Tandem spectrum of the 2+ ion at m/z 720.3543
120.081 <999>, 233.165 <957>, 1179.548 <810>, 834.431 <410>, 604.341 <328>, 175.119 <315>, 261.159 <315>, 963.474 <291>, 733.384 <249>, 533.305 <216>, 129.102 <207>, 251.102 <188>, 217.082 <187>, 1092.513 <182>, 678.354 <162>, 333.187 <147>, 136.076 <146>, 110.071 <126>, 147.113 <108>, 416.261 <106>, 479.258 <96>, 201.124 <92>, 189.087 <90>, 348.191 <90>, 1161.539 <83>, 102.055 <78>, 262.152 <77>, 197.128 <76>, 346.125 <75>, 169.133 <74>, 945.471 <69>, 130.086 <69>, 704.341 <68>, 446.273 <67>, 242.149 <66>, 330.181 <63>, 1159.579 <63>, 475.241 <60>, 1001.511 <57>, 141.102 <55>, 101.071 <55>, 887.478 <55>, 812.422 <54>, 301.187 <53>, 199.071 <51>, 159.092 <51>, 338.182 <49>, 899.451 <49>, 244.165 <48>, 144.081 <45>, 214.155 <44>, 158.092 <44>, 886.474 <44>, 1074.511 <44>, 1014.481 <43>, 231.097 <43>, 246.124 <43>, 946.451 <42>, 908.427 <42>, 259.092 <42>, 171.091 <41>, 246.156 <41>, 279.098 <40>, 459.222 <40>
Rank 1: FLSEETEASLASR (99%)
Modifications: none; Calculated mass: 1438.6940 Da; Share of listed intensity explained: 72%; Backbone bonds with an ion: 11 of 12; Protein: C-Jun-amino-terminal kinase-interacting protein 4 (SPAG9, O60271); Position in protein: 609-621; Order not fixed by the main ion series: F1-L2
Marked peaks:
imm F: 120.08
a(2): 233.17
y(11): 1179.55
y(8): 834.43
y(6): 604.34
y(1): 175.12
b(2): 261.16
y(9): 963.47
y(7): 733.38
y(5): 533.31
int SE: 217.08
y(10): 1092.51
y(3): 333.19
int LS: 201.12
int SE-CO: 189.09
b(3): 348.19
y(11)-H2O: 1161.54
imm E: 102.06
y(2): 262.15
int SEE: 346.13
y(9)-H2O: 945.47
y(4): 446.27
b(3)-H2O: 330.18
int SE-H2O: 199.07
y(1)-NH3: 158.09
y(10)-H2O: 1074.51
int ET: 231.10
y(9)-NH3: 946.45
int EE: 259.09
b(4)-H2O: 459.22

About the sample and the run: The origin of the sample is Homo sapiens. Conditions of this sample: run type: fraction series; strain: MHCC97H; material: cells; health: hepatocellular carcinoma; method: Q Exactive, data-dependent LC-MS/MS. Spectra were acquired by HCD fragmentation.